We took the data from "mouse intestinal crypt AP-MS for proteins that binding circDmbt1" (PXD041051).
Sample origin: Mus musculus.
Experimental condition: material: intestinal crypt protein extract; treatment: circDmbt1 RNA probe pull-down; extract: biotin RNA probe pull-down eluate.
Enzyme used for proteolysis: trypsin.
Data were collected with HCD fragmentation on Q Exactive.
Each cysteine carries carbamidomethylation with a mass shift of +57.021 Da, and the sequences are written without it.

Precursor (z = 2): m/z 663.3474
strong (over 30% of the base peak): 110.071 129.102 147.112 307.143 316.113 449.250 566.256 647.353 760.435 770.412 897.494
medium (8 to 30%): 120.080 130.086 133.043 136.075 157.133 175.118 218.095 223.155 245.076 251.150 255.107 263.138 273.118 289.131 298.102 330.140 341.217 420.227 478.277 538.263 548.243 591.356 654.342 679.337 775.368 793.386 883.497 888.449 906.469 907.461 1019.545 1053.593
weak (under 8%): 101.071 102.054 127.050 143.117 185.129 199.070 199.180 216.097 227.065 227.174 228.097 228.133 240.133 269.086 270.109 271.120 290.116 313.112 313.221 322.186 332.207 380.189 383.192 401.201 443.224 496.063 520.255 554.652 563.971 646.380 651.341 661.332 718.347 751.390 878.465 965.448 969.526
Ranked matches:
1. EDAIHLGGLICK	very strong
PTMs: only the fixed ones | Calculated monoisotopic mass: 1324.6809 Da | Precursor mass error: -0.5 ppm | Bond coverage: 9 of 11 | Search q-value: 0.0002 | Protein match: Unconventional myosin-VIIb (Myo7b, Q99MZ6) | Measured neutral mass: 1324.680 Da
Assigned peaks: a1 (102.054) | imm(H) (110.071) | y1-H2O (129.102) | y1-NH3 (130.086) | imm(C(cam)) (133.043) | y1 (147.112) | internal AI-CO (157.133) | internal AI (185.129) | internal LI-CO (199.180) | internal IH-CO (223.155) | b2-H2O (227.065) | internal LI (227.174) | internal LGG (228.133) | b2 (245.076) | internal IH (251.150) | y2-H2O (289.131) | y2-NH3 (290.116) | b3-H2O (298.102) | y2 (307.143) | b3 (316.113) | internal AIH (322.186) | internal LGGL (341.217) | y3 (420.227) | y8 2+ (449.250) | a5 (538.263) | b5-H2O (548.243) | b5 (566.256) | y6 (647.353) | a6 (651.341) | precursor-H2O 2+ (654.342) | b6-H2O (661.332) | b6 (679.337) | b7-H2O (718.347) | y7 (760.435) | b8-H2O (775.368) | b8 (793.386) | a9 (878.465) | b9-H2O (888.449) | y8 (897.494) | b9 (906.469) | b10 (1019.545)